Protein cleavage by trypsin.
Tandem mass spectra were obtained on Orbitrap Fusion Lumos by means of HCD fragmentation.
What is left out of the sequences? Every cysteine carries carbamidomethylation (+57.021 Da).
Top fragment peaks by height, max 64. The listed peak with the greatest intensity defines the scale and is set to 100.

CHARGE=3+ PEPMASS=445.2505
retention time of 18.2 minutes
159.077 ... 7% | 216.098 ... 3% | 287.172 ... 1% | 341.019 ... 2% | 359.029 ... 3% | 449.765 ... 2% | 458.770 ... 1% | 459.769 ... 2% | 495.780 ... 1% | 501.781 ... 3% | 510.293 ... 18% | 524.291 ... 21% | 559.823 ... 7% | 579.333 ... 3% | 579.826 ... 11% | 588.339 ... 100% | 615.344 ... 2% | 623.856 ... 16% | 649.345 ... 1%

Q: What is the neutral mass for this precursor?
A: Subtract 1.00728 from the m/z and multiply the result by 3: 1332.730 Da.

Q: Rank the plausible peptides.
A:
* SAGVTLRSQRMK (99%)

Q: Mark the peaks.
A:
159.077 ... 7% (b2) | 216.098 ... 3% (b3) | 287.172 ... 1% (unassigned) | 341.019 ... 2% (unassigned) | 359.029 ... 3% (unassigned) | 449.765 ... 2% (unassigned) | 458.770 ... 1% (unassigned) | 459.769 ... 2% (y7²⁺) | 495.780 ... 1% (unassigned) | 501.781 ... 3% (y8-NH3²⁺) | 510.293 ... 18% (y8²⁺) | 524.291 ... 21% (unassigned) | 559.823 ... 7% (y9²⁺) | 579.333 ... 3% (y10-H2O²⁺) | 579.826 ... 11% (y10-NH3²⁺) | 588.339 ... 100% (y10²⁺) | 615.344 ... 2% (y11-NH3²⁺) | 623.856 ... 16% (y11²⁺) | 649.345 ... 1% (y5)

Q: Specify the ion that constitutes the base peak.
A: What appears at m/z 588.339 is y10²⁺, namely the last 10 residues (GVTLRSQRMK), charge 2+.

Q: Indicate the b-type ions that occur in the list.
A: b2 and b3.

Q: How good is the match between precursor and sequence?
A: The calculated m/z equals 445.2505; accordingly, the error equals +0.1 ppm.

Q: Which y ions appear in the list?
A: y5, y7, y8, y9, y10 and y11.